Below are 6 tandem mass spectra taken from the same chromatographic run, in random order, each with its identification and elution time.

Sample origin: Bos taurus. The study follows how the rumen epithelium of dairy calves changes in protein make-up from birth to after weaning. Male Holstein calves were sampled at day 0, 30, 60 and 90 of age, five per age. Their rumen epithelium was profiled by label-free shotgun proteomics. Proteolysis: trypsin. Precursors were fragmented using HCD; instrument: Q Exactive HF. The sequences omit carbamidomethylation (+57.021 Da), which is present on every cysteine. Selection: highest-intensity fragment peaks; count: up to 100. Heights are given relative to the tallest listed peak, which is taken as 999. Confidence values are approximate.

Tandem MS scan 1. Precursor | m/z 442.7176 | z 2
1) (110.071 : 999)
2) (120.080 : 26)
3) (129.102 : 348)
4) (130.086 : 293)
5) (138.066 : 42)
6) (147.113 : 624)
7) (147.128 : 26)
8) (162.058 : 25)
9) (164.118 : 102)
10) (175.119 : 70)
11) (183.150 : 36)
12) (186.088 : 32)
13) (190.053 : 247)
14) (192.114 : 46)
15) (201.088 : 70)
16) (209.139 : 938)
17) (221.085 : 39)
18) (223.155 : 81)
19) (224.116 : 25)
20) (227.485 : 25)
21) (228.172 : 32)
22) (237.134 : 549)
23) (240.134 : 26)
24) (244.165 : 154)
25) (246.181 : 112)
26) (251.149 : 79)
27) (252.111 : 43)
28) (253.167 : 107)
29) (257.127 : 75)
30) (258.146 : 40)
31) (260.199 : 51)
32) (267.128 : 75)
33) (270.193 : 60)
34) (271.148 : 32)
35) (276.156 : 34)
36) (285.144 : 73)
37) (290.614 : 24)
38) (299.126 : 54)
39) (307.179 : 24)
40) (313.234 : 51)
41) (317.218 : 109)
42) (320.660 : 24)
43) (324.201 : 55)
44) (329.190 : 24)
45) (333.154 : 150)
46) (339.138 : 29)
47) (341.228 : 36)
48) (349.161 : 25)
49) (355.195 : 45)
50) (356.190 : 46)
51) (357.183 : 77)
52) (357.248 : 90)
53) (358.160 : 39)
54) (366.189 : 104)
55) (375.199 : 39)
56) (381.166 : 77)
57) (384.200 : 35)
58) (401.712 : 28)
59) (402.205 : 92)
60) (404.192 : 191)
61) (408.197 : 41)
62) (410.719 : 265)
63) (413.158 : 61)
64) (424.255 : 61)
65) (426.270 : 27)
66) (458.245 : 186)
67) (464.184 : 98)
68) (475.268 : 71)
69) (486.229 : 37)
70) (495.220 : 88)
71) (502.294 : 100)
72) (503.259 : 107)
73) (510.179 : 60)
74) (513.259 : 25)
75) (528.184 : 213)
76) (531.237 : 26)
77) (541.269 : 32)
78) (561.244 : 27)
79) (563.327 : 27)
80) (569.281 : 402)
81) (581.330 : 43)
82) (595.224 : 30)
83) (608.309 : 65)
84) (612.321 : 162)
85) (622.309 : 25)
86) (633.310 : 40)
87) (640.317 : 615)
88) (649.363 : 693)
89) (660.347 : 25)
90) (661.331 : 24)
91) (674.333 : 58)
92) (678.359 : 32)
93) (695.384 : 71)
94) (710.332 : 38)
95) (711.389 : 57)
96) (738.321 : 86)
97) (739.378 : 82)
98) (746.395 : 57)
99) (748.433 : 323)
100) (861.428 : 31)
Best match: (ac)-M(ox)NHSPLK
Reliability: 99%
Fragment annotation:
- 110.071: immonium H
- 129.102: y1-H2O
- 130.086: y1-NH3
- 147.113: y1
- 162.058: a1
- 190.053: b1
- 260.199: y2
- 339.138: int NHS
- 357.248: y3
- 410.719: prec-CH4SO 2+
- 413.158: a3
- 426.270: y4-H2O
- 464.184: b4-CH4SO
- 510.179: b4-H2O
- 528.184: b4
- 561.244: b5-CH4SO
- 563.327: y5-H2O
- 581.330: y5
- 678.359: y6-NH3
- 695.384: y6
- 710.332: a6
- 738.321: b6
Probably mixed in: HVFGQAVK, 2+, precursor 443.25. Ions: b2 237.134, y2 246.181, y3 317.218, b3 384.200, y5 502.294, b5 569.281, b6 640.317, y6 649.363, y7 748.433
Eluted at 9.8 min

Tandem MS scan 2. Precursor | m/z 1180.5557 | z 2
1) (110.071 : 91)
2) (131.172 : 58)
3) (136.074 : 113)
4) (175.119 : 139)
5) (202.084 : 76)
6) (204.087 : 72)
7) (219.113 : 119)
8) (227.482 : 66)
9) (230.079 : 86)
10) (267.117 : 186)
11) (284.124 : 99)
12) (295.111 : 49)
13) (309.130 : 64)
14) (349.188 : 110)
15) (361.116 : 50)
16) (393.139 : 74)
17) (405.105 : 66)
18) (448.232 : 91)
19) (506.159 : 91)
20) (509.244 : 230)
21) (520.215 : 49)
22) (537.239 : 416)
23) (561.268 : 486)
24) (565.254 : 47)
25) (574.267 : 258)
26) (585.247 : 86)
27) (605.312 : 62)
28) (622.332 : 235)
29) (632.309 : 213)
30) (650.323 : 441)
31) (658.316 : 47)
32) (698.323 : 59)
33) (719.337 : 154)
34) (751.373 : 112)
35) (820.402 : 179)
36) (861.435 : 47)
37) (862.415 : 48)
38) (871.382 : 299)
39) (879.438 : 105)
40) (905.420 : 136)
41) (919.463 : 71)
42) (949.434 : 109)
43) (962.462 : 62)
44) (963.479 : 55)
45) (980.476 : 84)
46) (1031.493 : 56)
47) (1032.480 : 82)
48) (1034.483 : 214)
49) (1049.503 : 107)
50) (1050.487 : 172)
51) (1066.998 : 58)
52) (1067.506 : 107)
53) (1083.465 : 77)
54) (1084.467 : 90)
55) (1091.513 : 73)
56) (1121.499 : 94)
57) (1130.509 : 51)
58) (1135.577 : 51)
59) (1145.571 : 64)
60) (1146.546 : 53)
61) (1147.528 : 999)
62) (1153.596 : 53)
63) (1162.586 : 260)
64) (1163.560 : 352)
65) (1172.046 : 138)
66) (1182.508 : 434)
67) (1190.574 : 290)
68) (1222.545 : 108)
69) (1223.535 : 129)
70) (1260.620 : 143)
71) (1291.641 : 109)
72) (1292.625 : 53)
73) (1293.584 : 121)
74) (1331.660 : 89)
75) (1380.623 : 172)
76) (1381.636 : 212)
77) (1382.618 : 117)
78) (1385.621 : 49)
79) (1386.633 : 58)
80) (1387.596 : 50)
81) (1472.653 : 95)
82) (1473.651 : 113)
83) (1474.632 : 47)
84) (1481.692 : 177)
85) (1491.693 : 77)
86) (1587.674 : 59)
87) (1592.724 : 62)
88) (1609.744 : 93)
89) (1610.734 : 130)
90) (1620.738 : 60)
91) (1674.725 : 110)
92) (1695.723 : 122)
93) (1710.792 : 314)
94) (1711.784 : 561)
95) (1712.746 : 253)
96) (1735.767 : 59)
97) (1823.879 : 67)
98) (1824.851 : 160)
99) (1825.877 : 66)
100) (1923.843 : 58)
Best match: LDGNHITQTSLPPDMYECLR
Reliability: 99%
Fragment annotation:
- 110.071: immonium H
- 136.074: immonium Y
- 175.119: y1
- 309.130: int GNH
- 448.232: y3
- 509.244: a5
- 520.215: b5-NH3
- 537.239: b5
- 622.332: a6
- 632.309: b6-H2O
- 650.323: b6
- 751.373: b7
- 861.435: b8-H2O
- 862.415: b8-NH3
- 871.382: y6
- 879.438: b8
- 962.462: b9-H2O
- 980.476: b9
- 1049.503: b10-H2O
- 1050.487: b10-NH3
- 1067.506: b10
- 1083.465: y8
- 1084.467: y8 isotope
- 1162.586: b11-H2O
- 1163.560: b11-NH3
- 1172.046: prec-NH3 2+
- 1260.620: b12-NH3
- 1293.584: y10
- 1380.623: y11
- 1381.636: y11 isotope
- 1481.692: y12
- 1592.724: y13-NH3
- 1609.744: y13
- 1610.734: y13 isotope
- 1620.738: b15
- 1710.792: y14
- 1711.784: y14 isotope
- 1823.879: y15
Eluted at 42.1 min

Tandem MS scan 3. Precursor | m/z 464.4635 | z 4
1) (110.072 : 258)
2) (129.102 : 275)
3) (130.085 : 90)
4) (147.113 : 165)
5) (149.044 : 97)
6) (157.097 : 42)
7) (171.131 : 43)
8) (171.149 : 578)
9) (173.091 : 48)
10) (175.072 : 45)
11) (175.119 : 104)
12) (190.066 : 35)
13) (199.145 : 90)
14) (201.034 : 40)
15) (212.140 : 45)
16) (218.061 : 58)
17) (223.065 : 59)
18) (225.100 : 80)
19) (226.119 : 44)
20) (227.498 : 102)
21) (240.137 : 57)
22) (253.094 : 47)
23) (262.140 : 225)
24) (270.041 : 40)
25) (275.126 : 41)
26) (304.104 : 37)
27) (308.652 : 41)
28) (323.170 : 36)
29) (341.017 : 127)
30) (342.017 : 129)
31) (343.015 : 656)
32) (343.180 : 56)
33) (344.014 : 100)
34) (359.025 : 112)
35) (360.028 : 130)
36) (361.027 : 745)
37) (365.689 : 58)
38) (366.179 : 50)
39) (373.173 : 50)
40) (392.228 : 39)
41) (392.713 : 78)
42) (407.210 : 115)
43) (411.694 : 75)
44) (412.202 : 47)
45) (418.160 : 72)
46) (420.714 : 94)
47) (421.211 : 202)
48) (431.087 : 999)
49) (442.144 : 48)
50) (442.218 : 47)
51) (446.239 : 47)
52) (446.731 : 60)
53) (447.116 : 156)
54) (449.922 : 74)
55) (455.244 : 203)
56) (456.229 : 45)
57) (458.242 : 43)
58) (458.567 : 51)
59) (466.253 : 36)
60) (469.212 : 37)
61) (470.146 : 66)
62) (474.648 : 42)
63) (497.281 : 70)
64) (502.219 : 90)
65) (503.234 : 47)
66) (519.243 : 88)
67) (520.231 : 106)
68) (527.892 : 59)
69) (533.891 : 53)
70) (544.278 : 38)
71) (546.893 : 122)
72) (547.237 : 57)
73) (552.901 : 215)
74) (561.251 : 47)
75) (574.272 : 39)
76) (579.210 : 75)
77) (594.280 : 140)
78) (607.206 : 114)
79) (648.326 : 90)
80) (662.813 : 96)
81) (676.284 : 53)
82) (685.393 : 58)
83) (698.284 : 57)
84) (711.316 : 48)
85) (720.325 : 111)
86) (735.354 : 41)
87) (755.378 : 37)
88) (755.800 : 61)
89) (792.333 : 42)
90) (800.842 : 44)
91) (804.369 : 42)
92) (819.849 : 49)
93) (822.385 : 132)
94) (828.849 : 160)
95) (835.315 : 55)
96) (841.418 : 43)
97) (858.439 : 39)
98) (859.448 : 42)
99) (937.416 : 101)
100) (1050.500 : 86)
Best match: VVGCDHHLDSSKEEDK
Reliability: 99%
Fragment annotation:
- 110.072: immonium H
- 129.102: y1-H2O
- 130.085: y1-NH3
- 147.113: y1
- 171.149: a2
- 199.145: b2
- 262.140: y2
- 366.179: int HLD
- 373.173: y3-H2O
- 411.694: y7 2+
- 469.212: y8 2+
- 470.146: int GCDH
- 502.219: y4-H2O
- 503.234: int DHHL
- 520.231: y4
- 533.891: y13 3+
- 552.901: y14 3+
- 594.280: y10 2+
- 648.326: y5
- 662.813: y11 2+
- 711.316: y12-H2O 2+
- 720.325: y12 2+
- 735.354: y6
- 804.369: y7-H2O
- 819.849: y14-H2O 2+
- 822.385: y7
- 828.849: y14 2+
- 937.416: y8
- 1050.500: y9
Eluted at 7.7 min

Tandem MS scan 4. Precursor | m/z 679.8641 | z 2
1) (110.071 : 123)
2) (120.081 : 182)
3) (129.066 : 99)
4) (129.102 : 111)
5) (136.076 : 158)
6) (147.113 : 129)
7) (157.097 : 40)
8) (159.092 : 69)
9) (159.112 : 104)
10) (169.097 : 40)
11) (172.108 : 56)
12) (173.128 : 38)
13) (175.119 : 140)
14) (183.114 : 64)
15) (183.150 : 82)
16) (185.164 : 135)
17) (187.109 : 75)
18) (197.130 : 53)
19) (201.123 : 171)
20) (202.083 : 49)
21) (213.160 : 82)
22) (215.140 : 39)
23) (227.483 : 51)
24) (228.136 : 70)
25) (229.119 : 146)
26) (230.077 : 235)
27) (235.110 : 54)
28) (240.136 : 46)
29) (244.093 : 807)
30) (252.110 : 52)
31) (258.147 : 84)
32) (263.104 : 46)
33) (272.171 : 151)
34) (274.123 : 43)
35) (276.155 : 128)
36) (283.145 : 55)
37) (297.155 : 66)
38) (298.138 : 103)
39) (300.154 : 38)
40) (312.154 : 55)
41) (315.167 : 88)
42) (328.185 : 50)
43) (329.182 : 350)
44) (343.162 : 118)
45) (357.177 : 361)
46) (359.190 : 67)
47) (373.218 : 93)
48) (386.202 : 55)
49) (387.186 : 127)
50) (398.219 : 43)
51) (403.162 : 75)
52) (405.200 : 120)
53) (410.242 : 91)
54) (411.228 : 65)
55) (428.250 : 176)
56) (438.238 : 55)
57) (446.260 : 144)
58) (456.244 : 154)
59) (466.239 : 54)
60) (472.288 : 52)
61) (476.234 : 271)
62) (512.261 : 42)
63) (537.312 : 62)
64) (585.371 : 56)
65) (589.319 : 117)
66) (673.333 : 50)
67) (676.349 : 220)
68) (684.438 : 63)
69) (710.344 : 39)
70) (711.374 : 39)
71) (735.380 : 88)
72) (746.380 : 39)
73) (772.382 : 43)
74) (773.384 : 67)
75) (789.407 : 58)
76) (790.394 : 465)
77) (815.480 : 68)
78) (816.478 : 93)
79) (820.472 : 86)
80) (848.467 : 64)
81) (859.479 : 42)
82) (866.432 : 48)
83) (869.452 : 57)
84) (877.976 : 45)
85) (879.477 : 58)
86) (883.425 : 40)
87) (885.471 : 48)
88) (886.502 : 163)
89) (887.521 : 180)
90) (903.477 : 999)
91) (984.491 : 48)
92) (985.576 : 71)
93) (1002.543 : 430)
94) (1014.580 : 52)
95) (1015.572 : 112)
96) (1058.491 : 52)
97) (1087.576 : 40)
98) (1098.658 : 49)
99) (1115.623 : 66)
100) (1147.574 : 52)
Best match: GADLVLNSLAEEK
Reliability: 99%
Fragment annotation:
- 129.066: b2
- 129.102: y1-H2O
- 147.113: y1
- 173.128: int SL-CO
- 183.114: int SL-H2O
- 185.164: int LV-CO
- 201.123: int SL
- 202.083: int NS
- 213.160: int LV
- 229.119: int DL
- 244.093: b3
- 258.147: y2-H2O
- 276.155: y2
- 297.155: int LNS-H2O
- 300.154: int ADL
- 315.167: int LNS
- 328.185: int DLV
- 329.182: a4
- 357.177: b4
- 386.202: int NSLA
- 387.186: y3-H2O
- 405.200: y3
- 428.250: a5
- 438.238: b5-H2O
- 456.244: b5
- 476.234: y4
- 589.319: y5
- 676.349: y6
- 772.382: y7-H2O
- 790.394: y7
- 885.471: y8-H2O
- 903.477: y8
- 1002.543: y9
- 1115.623: y10
Probably mixed in: DNIQAMVIVPTR, 2+, precursor 678.87. Ions: y1 175.119, b2 230.077, b3 343.162, y3 373.218, y4 472.288, y5 585.371, y6 684.438, y7 815.480, y9 1014.580
Eluted at 40.4 min

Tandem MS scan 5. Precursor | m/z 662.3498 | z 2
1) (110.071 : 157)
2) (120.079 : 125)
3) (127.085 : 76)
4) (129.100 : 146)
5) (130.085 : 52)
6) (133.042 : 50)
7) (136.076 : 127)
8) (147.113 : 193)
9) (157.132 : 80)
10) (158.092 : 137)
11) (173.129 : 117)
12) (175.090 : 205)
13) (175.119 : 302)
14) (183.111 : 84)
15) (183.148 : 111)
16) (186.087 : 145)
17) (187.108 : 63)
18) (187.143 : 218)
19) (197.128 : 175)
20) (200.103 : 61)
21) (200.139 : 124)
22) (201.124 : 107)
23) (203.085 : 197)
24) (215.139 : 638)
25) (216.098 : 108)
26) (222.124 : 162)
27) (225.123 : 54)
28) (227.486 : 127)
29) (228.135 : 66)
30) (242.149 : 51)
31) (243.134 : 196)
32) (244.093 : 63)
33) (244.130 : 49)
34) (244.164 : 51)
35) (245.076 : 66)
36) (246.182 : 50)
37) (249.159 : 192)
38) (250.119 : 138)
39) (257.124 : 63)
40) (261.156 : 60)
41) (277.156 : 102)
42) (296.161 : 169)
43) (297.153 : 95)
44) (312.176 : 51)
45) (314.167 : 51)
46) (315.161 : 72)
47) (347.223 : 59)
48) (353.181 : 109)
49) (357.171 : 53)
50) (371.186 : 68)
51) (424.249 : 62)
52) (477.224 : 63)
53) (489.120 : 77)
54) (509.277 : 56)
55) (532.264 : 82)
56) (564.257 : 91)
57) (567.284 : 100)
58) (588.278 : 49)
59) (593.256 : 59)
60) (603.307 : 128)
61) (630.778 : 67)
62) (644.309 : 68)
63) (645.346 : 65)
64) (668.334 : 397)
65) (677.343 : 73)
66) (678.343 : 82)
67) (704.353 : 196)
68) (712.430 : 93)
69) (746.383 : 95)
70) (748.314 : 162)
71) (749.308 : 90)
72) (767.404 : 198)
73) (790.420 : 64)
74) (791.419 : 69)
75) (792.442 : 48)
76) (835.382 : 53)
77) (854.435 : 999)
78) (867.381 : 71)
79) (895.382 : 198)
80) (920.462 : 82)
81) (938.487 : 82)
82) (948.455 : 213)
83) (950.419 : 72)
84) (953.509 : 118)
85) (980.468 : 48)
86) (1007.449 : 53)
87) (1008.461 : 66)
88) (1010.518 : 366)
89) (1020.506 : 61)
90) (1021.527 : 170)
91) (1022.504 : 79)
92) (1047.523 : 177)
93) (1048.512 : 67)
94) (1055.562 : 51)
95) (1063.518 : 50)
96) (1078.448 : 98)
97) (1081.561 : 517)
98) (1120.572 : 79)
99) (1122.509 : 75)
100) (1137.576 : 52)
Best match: EIAGVSVTSFSAR
Reliability: 99%
Fragment annotation:
- 120.079: immonium F
- 158.092: y1-NH3
- 175.119: y1
- 215.139: a2
- 225.123: b2-H2O
- 228.135: int AGV
- 242.149: int IAG
- 243.134: b2
- 244.130: int GVS
- 296.161: b3-H2O
- 314.167: b3
- 353.181: b4-H2O
- 371.186: b4
- 567.284: y5
- 668.334: y6
- 767.404: y7
- 854.435: y8
- 953.509: y9
- 1010.518: y10
- 1081.561: y11
Eluted at 36.5 min

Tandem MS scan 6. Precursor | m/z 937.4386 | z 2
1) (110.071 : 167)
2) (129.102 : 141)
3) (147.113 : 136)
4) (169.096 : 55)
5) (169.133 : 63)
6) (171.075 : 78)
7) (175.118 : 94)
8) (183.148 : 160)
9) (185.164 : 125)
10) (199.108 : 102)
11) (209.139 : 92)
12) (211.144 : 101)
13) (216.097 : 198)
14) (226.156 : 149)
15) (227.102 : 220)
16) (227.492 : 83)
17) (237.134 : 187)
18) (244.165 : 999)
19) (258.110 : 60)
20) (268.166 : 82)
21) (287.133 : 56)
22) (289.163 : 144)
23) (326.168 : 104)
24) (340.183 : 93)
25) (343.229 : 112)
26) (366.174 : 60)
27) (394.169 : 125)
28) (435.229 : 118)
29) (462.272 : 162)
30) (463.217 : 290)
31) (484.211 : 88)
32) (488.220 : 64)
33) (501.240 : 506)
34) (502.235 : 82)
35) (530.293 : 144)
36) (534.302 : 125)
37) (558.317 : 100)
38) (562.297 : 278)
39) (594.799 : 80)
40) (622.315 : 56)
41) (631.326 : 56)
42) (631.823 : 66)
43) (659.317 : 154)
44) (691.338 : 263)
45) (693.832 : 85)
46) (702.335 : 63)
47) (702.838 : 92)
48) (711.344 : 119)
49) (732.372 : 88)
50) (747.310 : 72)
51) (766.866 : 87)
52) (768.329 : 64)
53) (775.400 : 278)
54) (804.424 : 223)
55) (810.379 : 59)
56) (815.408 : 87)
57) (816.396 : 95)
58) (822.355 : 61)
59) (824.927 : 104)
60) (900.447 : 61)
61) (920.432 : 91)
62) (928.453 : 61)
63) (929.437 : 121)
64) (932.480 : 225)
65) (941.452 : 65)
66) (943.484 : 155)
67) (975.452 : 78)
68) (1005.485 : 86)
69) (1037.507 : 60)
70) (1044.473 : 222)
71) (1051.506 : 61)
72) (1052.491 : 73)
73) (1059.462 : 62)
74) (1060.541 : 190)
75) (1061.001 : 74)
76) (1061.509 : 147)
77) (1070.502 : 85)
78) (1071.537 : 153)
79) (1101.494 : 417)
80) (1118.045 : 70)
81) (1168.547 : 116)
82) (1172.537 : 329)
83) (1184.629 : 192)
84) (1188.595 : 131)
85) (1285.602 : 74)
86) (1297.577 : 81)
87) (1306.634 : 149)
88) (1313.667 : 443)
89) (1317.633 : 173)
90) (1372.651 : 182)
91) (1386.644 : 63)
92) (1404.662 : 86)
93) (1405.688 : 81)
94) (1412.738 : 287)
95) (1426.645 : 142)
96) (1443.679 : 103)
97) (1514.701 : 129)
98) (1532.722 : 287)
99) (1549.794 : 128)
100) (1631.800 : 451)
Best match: SQSQASLAGPSLMDPDNR
Reliability: 99%
Fragment annotation:
- 175.118: y1
- 216.097: b2
- 289.163: y2
- 484.211: b5-H2O
- 501.240: y4
- 502.235: b5
- 702.335: b7
- 747.310: y6
- 1044.473: y9
- 1101.494: y10
- 1172.537: y11
- 1285.602: y12
- 1372.651: y13
- 1426.645: y14-NH3
- 1443.679: y14
Eluted at 33.1 min